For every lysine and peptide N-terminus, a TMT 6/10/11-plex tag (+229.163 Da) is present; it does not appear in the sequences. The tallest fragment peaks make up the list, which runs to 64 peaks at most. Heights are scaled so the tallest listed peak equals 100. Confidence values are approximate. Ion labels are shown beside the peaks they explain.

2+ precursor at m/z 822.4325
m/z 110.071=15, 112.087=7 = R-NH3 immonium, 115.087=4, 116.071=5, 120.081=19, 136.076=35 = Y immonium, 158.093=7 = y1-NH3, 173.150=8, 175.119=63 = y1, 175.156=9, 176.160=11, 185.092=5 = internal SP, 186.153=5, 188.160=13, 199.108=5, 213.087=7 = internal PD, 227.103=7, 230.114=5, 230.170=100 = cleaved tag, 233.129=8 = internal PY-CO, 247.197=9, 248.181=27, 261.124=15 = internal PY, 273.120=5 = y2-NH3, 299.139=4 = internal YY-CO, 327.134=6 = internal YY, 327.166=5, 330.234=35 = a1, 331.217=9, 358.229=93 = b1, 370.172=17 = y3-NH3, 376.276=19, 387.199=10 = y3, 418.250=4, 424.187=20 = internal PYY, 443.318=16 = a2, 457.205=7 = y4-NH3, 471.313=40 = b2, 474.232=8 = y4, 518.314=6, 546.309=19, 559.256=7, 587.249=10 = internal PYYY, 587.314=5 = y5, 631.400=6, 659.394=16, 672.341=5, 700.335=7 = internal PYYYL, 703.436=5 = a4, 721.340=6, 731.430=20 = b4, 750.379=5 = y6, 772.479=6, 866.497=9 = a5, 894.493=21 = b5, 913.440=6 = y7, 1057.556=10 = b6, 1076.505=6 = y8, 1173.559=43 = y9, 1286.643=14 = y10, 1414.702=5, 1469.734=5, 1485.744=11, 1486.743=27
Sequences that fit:
1) QLPYYYLSPDR (99%)
Modifications: only the fixed ones | Formula: C75[13C]4H115N16[15N]O21 | Explained intensity: 69% | Backbone bonds with an ion: 9 of 10 | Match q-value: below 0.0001 | Protein match: Polyunsaturated fatty acid 5-lipoxygenase (ALOX5, P09917) | Protein positions: 657-667 | Species: Homo sapiens | Neutral mass: 1642.850 Da | Order not shown by the fragments: P9-D10

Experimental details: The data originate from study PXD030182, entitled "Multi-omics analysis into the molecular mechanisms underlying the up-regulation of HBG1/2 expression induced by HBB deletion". Sample species: Homo sapiens. The sample: strain: HUDEP2; material: cells; mixed conditions: wild type and HBB knockout. Enzyme used for proteolysis: trypsin. The instrument in this experiment was LTQ Orbitrap; ions were fragmented by HCD.